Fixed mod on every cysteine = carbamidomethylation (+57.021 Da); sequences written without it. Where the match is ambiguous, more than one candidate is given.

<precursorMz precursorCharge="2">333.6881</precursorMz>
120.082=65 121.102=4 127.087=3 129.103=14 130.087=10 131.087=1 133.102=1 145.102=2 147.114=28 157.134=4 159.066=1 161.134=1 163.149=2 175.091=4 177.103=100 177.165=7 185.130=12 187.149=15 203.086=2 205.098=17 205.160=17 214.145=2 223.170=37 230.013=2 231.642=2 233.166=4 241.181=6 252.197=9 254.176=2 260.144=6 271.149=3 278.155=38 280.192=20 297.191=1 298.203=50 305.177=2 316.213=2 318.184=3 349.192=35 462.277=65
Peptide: GFLAMK (0.98)
Modified residues: none
Molecular formula: C31H51N7O7S
Calculated monoisotopic mass: 665.3571 Da
Protein match: FAST kinase domain-containing protein 2, mitochondrial (FASTKD2, Q9NYY8)
Neutral mass: 665.362 Da
Marked peaks:
| m/z | ion |
|---|---|
| 120.08 | imm F |
| 129.10 | y1-H2O |
| 130.09 | y1-NH3 |
| 147.11 | y1 |
| 157.13 | internal LA-CO |
| 175.09 | internal AM-CO |
| 177.10 | a2 |
| 185.13 | internal LA |
| 203.09 | internal AM |
| 205.10 | b2 |
| 231.64 | y4++ |
| 260.14 | y2-H2O |
| 278.16 | y2 |
| 305.18 | y5++ |
| 318.18 | b3 |
| 349.19 | y3 |
| 462.28 | y4 |

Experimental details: This sample is of Homo sapiens origin. Enzyme: trypsin. The method of fragmentation was HCD.